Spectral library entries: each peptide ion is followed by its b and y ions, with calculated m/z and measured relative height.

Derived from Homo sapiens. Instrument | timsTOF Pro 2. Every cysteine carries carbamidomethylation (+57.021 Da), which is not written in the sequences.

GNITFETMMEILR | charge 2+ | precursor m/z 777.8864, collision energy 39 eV
285.156	911	b3
386.203	672	b4
530.330	469	y4
533.272	477	b5
661.370	619	y5
662.314	645	b6
763.362	778	b7
792.411	999	y6
893.458	442	y7
1022.501	548	y8
1169.569	557	y9
1270.617	504	y10

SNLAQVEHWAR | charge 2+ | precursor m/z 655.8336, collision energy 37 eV
202.082	328	b2
315.166	264	b3
386.203	397	b4
432.235	157	y3
569.294	304	y4
698.337	999	y5
797.405	387	y6
879.432	407	b8
925.464	426	y7
996.501	367	y8
1109.585	485	y9
1136.548	44	b10

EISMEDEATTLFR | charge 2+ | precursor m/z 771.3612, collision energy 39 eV
322.187	662	y2
435.271	656	y3
536.319	618	y4
637.367	999	y5
705.276	406	b6
708.404	87	y6
837.446	468	y7
952.473	368	y8
1081.516	362	y9
1212.557	312	y10
1299.589	462	y11

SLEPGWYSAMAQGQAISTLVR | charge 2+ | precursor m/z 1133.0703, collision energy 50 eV
387.271	784	y3
484.240	706	b5
575.351	448	y5
670.320	999	b6
688.435	810	y6
759.472	284	y7
833.383	801	b7
887.531	655	y8
920.415	680	b8
944.552	879	y9
991.452	233	b9
1072.611	663	y10
1122.492	276	b10
1143.648	448	y11
1193.530	439	b11
1274.688	155	y12
1321.588	241	b12
1432.758	956	y14
1595.821	164	y15

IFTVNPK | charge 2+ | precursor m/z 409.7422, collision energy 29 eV
244.166	391	y2
358.208	109	y3
457.277	226	y4
558.325	999	y5
705.393	451	y6

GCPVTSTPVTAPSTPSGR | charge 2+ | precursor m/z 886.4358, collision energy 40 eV
218.059	329	b2
315.112	664	b3
319.172	442	y3
414.181	543	b4
416.225	999	y4
515.228	979	b5
602.260	570	b6
701.358	543	y7
703.308	215	b7
772.395	510	y8
873.442	402	y9
899.429	241	b9
1000.477	436	b10
1069.564	831	y11
1071.514	235	b11
1170.611	677	y12
1257.643	154	y13
1358.691	309	y14
1457.759	496	y15

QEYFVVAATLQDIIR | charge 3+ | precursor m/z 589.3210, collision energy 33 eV
401.287	999	y3
421.172	993	b3
550.327	389	y10(2+)
568.240	396	b4
644.373	779	y5
667.309	467	b5
757.457	551	y6
766.377	519	b6
837.414	156	b7
858.504	136	y7
929.541	253	y8
1000.579	292	y9
1099.647	266	y10
1345.784	58	y12

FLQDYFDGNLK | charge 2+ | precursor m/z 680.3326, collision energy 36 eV
260.197	36	y2
261.160	80	b2
374.240	60	y3
389.218	130	b3
431.261	75	y4
504.245	106	b4
546.288	356	y5
667.309	37	b5
693.357	633	y6
814.377	41	b6
856.420	645	y7
929.404	56	b7
971.447	999	y8
1099.505	421	y9
1100.468	38	b9
1212.589	76	y10
1213.552	54	b10